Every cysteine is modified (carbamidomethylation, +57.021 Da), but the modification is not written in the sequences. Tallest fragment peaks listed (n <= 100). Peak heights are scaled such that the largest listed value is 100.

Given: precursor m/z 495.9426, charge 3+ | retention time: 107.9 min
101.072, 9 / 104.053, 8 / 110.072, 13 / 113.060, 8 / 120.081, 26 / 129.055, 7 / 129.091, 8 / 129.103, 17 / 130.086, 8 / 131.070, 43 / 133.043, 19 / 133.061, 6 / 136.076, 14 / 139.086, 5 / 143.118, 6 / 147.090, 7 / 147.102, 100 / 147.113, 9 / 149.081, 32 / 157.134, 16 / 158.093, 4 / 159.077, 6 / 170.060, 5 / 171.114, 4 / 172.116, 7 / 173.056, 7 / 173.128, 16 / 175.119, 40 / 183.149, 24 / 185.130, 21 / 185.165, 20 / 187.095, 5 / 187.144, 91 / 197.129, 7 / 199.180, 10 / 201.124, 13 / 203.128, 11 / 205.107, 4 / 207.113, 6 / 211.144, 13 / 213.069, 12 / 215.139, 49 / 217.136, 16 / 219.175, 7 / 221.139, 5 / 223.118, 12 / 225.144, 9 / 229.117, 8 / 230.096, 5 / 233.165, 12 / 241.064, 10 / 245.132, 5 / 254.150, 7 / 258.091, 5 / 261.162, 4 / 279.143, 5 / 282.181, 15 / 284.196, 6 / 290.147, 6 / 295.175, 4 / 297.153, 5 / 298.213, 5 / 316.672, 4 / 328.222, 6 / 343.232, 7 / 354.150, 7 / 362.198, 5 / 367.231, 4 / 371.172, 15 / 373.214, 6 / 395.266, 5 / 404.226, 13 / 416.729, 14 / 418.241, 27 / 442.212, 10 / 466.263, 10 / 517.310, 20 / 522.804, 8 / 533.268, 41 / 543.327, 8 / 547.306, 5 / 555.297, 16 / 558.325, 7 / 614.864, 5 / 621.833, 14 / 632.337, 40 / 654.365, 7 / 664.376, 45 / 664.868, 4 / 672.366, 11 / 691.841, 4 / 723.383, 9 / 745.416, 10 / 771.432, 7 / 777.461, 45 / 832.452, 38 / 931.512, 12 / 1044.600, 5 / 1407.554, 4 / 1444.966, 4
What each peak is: 175.119 is y1, 290.147 is y2, 418.241 is y3, 533.268 is y4, 632.337 is y5, 316.672 is y5++, 745.416 is y6, 373.214 is y6++, 832.452 is y7, 416.729 is y7++, 931.512 is y8, 466.263 is y8++, 1044.600 is y9, 522.804 is y9++, 558.325 is y10++, 614.864 is y11++, 258.091 is b2, 371.172 is b3, 442.212 is b4, 555.297 is b5, 654.365 is b6, 158.093 is y1-NH3, 723.383 is b7-H2O, 133.043 is a1, 230.096 is a2, 282.181 is int PIA, 284.196 is int ALV, 298.213 is int IAL, 395.266 is int PIAL
Candidate peptides:
1. CPIALVSLVDKDR: 99%
Modifications: only the fixed ones; Monoisotopic mass: 1484.8021 Da; Error: +2.6 ppm; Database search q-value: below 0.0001; Protein: Protein kinase domain-containing protein (CHLRE_17g739250v5, A0A2K3CRL8); Organism: Chlamydomonas reinhardtii; Neutral mass: 1484.806 Da

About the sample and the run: Material from Chlamydomonas reinhardtii was analysed. Sample details: strain: 21gr (CC-1690, mt+); genotype: wild type; material: cilia. The peptides come from proteins digested with trypsin. Peptides were fragmented with HCD and the spectra were recorded on Q Exactive HF.